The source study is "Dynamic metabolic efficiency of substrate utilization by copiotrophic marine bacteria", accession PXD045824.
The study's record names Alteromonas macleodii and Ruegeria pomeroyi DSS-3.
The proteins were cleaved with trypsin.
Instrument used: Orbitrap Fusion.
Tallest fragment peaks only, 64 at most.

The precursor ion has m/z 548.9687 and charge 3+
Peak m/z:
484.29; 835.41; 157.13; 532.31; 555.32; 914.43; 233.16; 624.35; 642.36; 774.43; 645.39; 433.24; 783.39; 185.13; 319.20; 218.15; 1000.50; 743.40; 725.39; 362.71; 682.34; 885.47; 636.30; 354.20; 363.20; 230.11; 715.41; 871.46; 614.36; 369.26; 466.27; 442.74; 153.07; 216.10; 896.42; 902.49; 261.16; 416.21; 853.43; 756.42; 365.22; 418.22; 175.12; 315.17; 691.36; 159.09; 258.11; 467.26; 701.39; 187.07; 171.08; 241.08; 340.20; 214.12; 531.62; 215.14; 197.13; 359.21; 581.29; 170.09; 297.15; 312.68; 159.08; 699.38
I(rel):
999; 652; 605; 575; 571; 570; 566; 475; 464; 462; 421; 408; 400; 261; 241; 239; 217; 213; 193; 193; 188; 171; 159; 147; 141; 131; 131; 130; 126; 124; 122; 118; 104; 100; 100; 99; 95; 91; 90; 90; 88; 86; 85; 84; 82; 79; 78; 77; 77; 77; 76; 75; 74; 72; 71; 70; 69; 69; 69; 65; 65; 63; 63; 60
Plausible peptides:
1. RVLDASTQEIVNTAK (near certain)
Formula: C69H121N21O25
Matched intensity: 58%
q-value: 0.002
Protein: Small ribosomal subunit protein uS10 (rpsJ, Q5LLU5)
Protein's organism: Ruegeria pomeroyi
Observed mass: 1643.884 Da
Peptide ends: one end was not made by the enzyme
Residues whose order the peaks leave open: R1-L3, A14-K15
Matched peaks:
218.15	y2 +AK
319.20	y3 +T
433.24	y4 +N
532.31	y5 +V
645.39	y6 +I
774.43	y7 +E
902.49	y8 +Q
369.26	b3 +RVL
484.29	b4 +D
555.32	b5 +A
642.36	b6 +S
743.40	b7 +T
871.46	b8 +Q
1000.50	b9 +E
416.21	y4-NH3
756.42	y7-H2O
885.47	y8-NH3
442.74	y8-H2O^2
467.26	b4-NH3
624.35	b6-H2O
312.68	b6-H2O^2
725.39	b7-H2O
363.20	b7-H2O^2
614.36	a6
715.41	a7
159.08	int(AS)
187.07	int(DA)
214.12	int(VN)
216.10	int(NT)
230.11	int(TQ)
258.11	int(QE)
297.15	int(VNT-H2O)
315.17	int(VNT)